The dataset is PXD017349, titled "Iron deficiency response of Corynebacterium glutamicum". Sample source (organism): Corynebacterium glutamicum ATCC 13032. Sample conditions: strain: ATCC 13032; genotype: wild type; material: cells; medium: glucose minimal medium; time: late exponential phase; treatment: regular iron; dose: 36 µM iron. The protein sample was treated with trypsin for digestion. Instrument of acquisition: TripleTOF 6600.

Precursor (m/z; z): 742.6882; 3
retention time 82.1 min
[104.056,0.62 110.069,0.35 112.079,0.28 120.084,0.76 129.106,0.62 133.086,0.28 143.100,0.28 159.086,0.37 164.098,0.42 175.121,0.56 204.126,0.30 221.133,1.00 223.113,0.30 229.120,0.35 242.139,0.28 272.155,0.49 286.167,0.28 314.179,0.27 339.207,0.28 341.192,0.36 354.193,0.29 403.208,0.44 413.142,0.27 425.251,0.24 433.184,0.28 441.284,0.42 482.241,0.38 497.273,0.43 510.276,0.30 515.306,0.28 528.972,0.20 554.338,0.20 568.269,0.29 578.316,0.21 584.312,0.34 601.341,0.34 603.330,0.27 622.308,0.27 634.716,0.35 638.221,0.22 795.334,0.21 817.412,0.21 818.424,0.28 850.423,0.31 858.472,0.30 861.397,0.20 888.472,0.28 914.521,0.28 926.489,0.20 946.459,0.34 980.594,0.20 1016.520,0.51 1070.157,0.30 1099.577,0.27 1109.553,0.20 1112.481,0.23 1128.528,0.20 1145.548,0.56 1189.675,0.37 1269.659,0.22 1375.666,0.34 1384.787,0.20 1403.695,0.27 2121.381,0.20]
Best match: TFSDVAVMMVEAGASENVVNR, very likely, 90%
Mods: none; Monoisotopic mass: 2225.0457 Da; Precursor error: -1.3 ppm; Intensity explained: 19%; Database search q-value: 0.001; From protein: Polyribonucleotide nucleotidyltransferase (pnp, Q8NP50); Residues: 214-234; Neutral mass: 2225.043 Da; Residues the ladder does not order: T1-M8, M9-V10, A12-A14, S15-E16, N17-N20
Annotation: 175.121 [y1]; 221.133 [a2]; 584.312 [y5-NH3]; 601.341 [y5]; 817.412 [y7]; 1016.520 [y10]; 1128.528 [y11-NH3]; 1145.548 [y11]; 1375.666 [y13]